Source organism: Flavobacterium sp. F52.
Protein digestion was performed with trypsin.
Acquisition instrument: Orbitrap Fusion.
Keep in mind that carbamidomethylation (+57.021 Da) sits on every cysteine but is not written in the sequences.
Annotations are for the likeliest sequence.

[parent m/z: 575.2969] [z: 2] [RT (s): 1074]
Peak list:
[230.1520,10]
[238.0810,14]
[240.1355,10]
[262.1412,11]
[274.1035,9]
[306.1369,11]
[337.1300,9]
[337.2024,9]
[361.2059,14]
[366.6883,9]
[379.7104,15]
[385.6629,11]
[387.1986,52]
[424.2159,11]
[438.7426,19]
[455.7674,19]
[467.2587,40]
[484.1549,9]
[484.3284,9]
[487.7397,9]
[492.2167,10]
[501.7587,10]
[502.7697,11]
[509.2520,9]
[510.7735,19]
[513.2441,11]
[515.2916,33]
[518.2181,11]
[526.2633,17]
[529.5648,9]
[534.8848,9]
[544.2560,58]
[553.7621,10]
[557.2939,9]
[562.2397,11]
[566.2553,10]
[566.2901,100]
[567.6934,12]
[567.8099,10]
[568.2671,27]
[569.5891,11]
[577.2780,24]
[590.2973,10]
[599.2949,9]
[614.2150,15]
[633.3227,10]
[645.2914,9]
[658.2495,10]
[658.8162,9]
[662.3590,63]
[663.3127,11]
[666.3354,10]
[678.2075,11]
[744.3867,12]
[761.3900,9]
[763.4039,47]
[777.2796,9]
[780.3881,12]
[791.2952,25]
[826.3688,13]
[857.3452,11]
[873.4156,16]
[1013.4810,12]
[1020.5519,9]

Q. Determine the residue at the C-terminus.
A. Arginine, written R.

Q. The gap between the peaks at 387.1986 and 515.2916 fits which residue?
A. The gap amounts to 128.0930; the matching residue is lysine (K) at residue mass 128.0950.

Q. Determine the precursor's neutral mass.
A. 1148.579 Da [(m/z − 1.00728) × 2].

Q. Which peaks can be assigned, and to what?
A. b(3) = 274.1035, y(3) = 387.1986, y(7)++ = 438.7426, y(8)++ = 467.2587, y(9)++ = 510.7735, y(4) = 515.2916, precursor-H2O++ = 566.2901, y(5) = 662.3590, b(7) = 763.4039, y(9) = 1020.5519

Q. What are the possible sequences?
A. ESGLTFKPDR [firm]

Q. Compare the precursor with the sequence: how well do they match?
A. Theoretical m/z = 575.2986, thus error = -2.9 ppm.

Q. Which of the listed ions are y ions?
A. y3, y4, y5, y7, y8 and y9.